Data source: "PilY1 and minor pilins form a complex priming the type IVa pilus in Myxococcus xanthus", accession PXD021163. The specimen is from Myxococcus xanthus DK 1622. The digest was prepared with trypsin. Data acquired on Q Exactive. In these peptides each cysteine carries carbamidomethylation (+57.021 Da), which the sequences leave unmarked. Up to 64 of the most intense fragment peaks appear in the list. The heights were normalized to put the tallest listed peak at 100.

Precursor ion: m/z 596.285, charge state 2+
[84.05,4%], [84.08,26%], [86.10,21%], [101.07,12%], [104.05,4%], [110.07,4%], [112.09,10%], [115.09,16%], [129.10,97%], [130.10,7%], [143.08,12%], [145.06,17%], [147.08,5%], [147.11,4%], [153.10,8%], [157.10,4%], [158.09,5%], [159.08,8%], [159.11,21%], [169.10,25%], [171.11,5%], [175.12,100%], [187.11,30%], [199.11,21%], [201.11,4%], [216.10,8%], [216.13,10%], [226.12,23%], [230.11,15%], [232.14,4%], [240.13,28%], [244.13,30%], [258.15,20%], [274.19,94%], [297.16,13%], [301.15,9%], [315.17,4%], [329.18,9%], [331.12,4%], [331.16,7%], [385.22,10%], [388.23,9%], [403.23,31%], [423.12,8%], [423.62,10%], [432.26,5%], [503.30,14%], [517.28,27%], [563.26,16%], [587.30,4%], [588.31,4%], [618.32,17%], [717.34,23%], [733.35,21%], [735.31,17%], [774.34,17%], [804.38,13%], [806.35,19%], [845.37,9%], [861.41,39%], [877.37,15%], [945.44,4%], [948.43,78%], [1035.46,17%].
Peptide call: SGVSGADDAASVR
Certainty: 0.99
Alternative assignments: none found
Chemical formula: C46H78N16O21
Calculated monoisotopic mass: 1190.5527 Da
Intensity explained: 68%
Bond coverage: 10 of 12
Protein: Polyketide synthase type I (MXAN_4529, Q1D3S6)
Protein positions: 1486-1498
Measured neutral mass: 1190.555 Da
Identified fragments: 112.09 [imm(R-NH3)], 115.09 [internal AA-CO], 129.10 [internal GV-CO], 143.08 [internal AA], 145.06 [b2], 157.10 [internal GV], 158.09 [y1-NH3], 159.08 [internal AS], 159.11 [internal VS-CO], 169.10 [internal VS-H2O], 175.12 [y1], 187.11 [internal VS], 216.10 [internal SGA], 216.13 [a3], 226.12 [b3-H2O], 230.11 [internal AAS], 240.13 [internal ASV-H2O], 244.13 [b3], 258.15 [internal ASV], 274.19 [y2], 301.15 [y6-NH3(2+)], 315.17 [internal VSGA], 329.18 [internal AASV], 331.12 [internal SGAD], 331.16 [b4], 432.26 [y4], 503.30 [y5], 618.32 [y6], 733.35 [y7], 804.38 [y8], 861.41 [y9], 948.43 [y10]